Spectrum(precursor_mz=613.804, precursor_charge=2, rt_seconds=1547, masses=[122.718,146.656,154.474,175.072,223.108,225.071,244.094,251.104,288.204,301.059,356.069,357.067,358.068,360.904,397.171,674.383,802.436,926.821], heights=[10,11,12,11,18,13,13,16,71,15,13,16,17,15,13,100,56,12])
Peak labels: {"y2": 288.204, "y6": 674.383, "y7": 802.436, "b2": 175.072, "b3-18": 244.094, "int. SY-28": 223.108, "int. SY": 251.104}
Interpretation: SSSYQSIADLR
Chance of being right: 0.90
Alternative assignments: none
Molecular formula: C51H83N15O20; Bond coverage: 4 of 10; Observed mass: 1225.593 Da

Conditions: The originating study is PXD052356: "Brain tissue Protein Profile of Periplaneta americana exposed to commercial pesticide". The sample was obtained from Periplaneta americana. Sample details: material: brain tissue; treatment: commercial pesticide (Laxman Rekha). The protease used was trypsin. Fragmentation by HCD; spectra measured on Q Exactive.